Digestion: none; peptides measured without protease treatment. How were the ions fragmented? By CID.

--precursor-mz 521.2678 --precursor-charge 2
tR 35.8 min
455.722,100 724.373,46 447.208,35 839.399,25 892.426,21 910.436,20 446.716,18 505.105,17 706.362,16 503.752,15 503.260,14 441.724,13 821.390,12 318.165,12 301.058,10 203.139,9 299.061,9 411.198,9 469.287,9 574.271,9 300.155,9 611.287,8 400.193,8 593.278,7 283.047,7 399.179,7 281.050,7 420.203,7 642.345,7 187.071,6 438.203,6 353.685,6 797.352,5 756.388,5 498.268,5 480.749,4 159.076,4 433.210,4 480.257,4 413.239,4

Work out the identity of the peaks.
y_2 +AL (203.139), y_3 +D (318.165), y_6 +PNI (642.345), y_7 +N (756.388), b_3 +ERN (400.193), b_5 +PN (611.287), b_6 +I (724.373), b_7 +D (839.399), b_7 2+ (420.203), b_8 +A (910.436), b_8 2+ (455.722), y_3-H2O (300.155), y_4-H2O (413.239), b_5-H2O (593.278), b_6-H2O (706.362), b_6-H2O 2+ (353.685), b_7-H2O (821.390), b_7-H2O 2+ (411.198), b_8-H2O (892.426), b_8-H2O 2+ (446.716), b_8-NH3 2+ (447.208), internal DA-CO (159.076), internal DA (187.071)

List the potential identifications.
ERNPNIDAL
Estimated confidence: near certain

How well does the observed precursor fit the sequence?
The mass error is -3.9 ppm, as the calculated m/z is 521.2698.

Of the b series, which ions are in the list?
b3, b5, b6, b7 and b8.

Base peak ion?
The peak at m/z 455.722 belongs to b_8 2+, i.e. the first 8 residues (ERNPNIDA), charge 2+.

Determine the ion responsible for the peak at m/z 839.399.
The peak at m/z 839.399 belongs to b_7, i.e. the first 7 residues (ERNPNID), charge 1+.